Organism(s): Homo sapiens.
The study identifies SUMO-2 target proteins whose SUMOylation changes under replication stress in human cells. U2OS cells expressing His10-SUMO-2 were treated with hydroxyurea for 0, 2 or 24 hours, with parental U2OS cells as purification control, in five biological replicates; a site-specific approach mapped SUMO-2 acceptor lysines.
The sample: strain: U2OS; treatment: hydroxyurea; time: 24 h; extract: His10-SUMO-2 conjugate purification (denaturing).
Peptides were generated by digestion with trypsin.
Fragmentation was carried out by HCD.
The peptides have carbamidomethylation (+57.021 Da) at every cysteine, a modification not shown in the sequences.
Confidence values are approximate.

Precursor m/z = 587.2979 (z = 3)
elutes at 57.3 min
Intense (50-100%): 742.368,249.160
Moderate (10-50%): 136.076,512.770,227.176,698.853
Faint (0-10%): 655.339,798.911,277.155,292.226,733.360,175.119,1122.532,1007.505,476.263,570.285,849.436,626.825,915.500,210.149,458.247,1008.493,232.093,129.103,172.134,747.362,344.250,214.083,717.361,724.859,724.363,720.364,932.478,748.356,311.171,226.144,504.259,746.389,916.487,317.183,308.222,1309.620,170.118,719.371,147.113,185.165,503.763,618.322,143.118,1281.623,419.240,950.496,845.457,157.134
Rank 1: YISSGLDGTSFRGPFR
Certainty: 0.99
Modifications: none
Monoisotopic mass: 1758.8689 Da
Precursor mass error: +1.7 ppm
Matched intensity: 81%
Backbone bonds with an ion: 10 of 15
From protein: E3 ubiquitin-protein ligase Arkadia (RNF111, Q6ZNA4)
Position in protein: 862-877
Organism: Homo sapiens
Precursor neutral mass: 1758.872 Da
Stretches of unproven order: G8-R12, P14-F15
Assignments:
immonium Y: 136.08
y1: 175.12
SSG-H2O internal: 214.08
SSG internal: 232.09
a2: 249.16
b2: 277.16
y3: 419.24
y4: 476.26
y9-H2O^2+: 503.76
y9-NH3^2+: 504.26
y9^2+: 512.77
y10^2+: 570.29
y11^2+: 626.83
y12^2+: 655.34
y13^2+: 698.85
y14-H2O^2+: 733.36
y14^2+: 742.37
y15^2+: 798.91
y7-NH3: 849.44
y9-NH3: 1007.51
y10-NH3: 1122.53